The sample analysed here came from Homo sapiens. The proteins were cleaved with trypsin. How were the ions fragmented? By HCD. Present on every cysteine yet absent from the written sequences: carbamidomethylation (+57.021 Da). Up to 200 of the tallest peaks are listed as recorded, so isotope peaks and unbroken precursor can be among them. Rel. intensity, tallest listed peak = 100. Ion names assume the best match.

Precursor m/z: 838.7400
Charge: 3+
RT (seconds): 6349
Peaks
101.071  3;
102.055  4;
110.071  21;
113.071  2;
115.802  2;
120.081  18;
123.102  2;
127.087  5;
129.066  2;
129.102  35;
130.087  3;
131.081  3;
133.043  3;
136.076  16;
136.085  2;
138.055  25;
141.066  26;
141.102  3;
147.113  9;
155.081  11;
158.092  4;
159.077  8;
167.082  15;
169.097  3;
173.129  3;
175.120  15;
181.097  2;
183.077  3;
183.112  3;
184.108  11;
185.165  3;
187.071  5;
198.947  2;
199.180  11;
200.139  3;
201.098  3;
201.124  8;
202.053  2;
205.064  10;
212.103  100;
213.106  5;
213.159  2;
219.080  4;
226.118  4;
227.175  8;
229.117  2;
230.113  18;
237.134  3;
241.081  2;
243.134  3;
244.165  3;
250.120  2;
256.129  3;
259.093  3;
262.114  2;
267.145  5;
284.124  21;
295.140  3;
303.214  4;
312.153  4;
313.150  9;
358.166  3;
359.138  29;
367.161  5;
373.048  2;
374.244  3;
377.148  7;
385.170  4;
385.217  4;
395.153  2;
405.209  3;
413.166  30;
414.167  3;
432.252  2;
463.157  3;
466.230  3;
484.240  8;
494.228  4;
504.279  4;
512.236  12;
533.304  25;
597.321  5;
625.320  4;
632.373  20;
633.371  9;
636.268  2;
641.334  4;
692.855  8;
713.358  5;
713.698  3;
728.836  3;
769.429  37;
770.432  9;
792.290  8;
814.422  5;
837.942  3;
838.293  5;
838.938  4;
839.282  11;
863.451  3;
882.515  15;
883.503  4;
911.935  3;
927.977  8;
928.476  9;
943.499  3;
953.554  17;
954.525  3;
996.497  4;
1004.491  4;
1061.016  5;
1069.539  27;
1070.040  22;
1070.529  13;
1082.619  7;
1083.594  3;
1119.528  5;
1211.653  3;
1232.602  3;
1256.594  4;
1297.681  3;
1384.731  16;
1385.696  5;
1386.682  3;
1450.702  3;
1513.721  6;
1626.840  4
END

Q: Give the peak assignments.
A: imm. Q at 101.071, imm. E at 102.055, imm. H at 110.071, int. PG-CO at 127.087, y1-H2O at 129.102, y1-NH3 at 130.087, a2 at 131.081, b2-H2O at 141.066, y1 at 147.113, int. PG at 155.081, b2 at 159.077, int. VT-CO at 173.129, int. VT-H2O at 183.112, int. VL-CO at 185.165, int. GE at 187.071, int. VT at 201.124, b3-H2O at 212.103, b3-H2O isotope at 213.106, int. VL at 213.159, int. AM(+15.99) at 219.080, int. EV at 229.117, b3 at 230.113, int. HV at 237.134, int. EE-H2O at 241.081, int. LE at 243.134, int. EE at 259.093, int. PGE at 284.124, y2 at 303.214, b4-CH4SO at 313.150, b4-H2O at 359.138, b4 at 377.148, y6²⁺ at 385.217, int. PGEE at 413.166, int. PGEE isotope at 414.167, y3 at 432.252, int. PGEEV at 512.236, y4 at 533.304, y10-NH3²⁺ at 597.321, int. PGEEVL at 625.320, y5 at 632.373, y5 isotope at 633.371, y12²⁺ at 692.855, y6 at 769.429, y6 isotope at 770.432, y15²⁺ at 863.451, y7 at 882.515, y16²⁺ at 927.977, y16²⁺ isotope at 928.476, y8 at 953.554, y19-NH3²⁺ at 1061.016, y19²⁺ at 1069.539, y19²⁺ isotope at 1070.040, y11 at 1297.681, y12 at 1384.731, y14 at 1626.840

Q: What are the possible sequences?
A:
#1 GTAM(+15.99)PGEEVLESSQEALHVTERK: near certain

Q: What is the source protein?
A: Gremlin-1 (GREM1, O60565), residues 65 to 87.

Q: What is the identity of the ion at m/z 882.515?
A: Assignment for m/z 882.515: y7, i.e. the last 7 residues (LHVTERK), charge 1+.

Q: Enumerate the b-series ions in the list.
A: b2, b3 and b4.